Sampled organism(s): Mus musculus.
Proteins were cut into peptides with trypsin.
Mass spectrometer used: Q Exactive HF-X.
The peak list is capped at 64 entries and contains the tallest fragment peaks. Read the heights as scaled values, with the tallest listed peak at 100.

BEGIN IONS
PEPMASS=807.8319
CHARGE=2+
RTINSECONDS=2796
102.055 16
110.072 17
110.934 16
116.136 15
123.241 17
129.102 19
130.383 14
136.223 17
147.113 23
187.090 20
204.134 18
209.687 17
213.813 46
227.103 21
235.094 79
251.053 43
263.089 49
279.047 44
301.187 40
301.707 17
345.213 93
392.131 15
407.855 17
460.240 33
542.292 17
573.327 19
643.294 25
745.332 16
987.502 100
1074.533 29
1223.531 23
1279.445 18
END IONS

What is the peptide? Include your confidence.
  IC(mmts)EC(mmts)SPESTLDPTK (0.99)

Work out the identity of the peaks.
102.055 [imm. E]; 129.102 [y1-H2O+]; 147.113 [y1+]; 227.103 [int PE]; 235.094 [a2+]; 251.053 [int C(mmts)E-CO]; 263.089 [b2+]; 279.047 [int C(mmts)E]; 345.213 [y3+]; 392.131 [b3+]; 460.240 [y4+]; 573.327 [y5+]; 643.294 [int PESTLD]; 987.502 [y9+]; 1074.533 [y10+]; 1223.531 [y11+]